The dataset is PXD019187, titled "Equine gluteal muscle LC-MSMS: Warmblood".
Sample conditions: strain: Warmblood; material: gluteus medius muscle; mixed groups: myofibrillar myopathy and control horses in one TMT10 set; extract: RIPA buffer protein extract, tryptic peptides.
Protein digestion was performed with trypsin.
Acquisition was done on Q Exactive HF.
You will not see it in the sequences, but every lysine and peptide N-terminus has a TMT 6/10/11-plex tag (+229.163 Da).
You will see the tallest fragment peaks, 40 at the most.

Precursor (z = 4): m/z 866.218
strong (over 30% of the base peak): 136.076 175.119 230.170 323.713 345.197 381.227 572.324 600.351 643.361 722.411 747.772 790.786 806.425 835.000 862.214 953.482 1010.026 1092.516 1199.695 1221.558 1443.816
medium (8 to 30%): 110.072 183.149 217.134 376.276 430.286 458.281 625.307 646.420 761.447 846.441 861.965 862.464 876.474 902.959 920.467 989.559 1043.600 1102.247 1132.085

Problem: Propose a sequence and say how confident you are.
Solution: DINAYNGDEPKETLPFPIIDDKNR
Certainty: 99%

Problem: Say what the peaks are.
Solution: y1 = 175.119, y3 = 646.420, y3^2 = 323.713, y4 = 761.447, y4^2 = 381.227, y5 = 876.474, y6 = 989.559, y8 = 1199.695, y8^2 = 600.351, y10 = 1443.816, y10^2 = 722.411, y15^3 = 747.772, y16^3 = 790.786, b1 = 345.197, b2 = 458.281, b3 = 572.324, b4 = 643.361, b5 = 806.425, b6 = 920.467, b8 = 1092.516, b9 = 1221.558, b12^2 = 902.959, b13^2 = 953.482, b14^2 = 1010.026, b16^2 = 1132.085, a2 = 430.286, precursor-17^4 = 861.965, immonium Y = 136.076, intact tag = 230.170, precursor-17^4 iso1 = 862.214, precursor-17^4 iso2 = 862.464

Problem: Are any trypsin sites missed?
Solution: After K11 and K22; 2 in total.

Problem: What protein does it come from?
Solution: Peroxiredoxin-6 (PRDX6, F7AXI9), residues 94 to 117; the same sequence is also encoded elsewhere (other genes: 1).

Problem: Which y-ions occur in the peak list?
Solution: y1, y3, y4, y5, y6, y8, y10, y15 and y16.

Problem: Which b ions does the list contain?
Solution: b1, b2, b3, b4, b5, b6, b8, b9, b12, b13, b14 and b16.